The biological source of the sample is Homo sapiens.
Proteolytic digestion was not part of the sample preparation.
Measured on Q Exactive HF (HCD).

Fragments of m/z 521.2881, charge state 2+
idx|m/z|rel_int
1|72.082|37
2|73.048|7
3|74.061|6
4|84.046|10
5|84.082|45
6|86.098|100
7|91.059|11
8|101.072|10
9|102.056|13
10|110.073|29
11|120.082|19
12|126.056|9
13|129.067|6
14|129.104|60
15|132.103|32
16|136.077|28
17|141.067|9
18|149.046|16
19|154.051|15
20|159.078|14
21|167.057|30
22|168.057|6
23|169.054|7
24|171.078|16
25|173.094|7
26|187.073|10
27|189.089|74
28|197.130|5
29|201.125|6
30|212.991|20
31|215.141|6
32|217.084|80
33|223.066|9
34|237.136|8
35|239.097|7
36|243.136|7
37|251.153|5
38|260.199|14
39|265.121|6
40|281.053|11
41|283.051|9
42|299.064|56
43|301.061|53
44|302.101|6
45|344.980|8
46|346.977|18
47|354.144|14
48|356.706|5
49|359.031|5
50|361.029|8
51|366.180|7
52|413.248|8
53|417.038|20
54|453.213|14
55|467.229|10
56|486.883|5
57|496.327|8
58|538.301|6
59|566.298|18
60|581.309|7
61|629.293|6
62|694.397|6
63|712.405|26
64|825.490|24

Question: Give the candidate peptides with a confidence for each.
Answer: SELSEHVKL (0.99)

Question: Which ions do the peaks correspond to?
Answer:
V immonium 72.082
E-H2O immonium 84.046
K-NH3 immonium 84.082
L/I immonium 86.098
E immonium 102.056
H immonium 110.073
y1 132.103
a2 189.089
b2 217.084
y2 260.199
internal SEH 354.144
y6++ 356.706
internal EHV 366.180
y7++ 413.248
internal SEHV 453.213
internal LSEH 467.229
y4 496.327
y6-H2O 694.397
y6 712.405
y7 825.490

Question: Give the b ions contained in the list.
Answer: b2.

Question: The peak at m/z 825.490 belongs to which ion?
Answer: m/z 825.490 is due to y7, that is, the last 7 residues (LSEHVKL), charge 1+.

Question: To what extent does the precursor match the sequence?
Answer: From the calculated m/z, 521.2824, an error of +11.0 ppm follows.

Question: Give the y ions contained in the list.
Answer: y1, y2, y4, y6 and y7.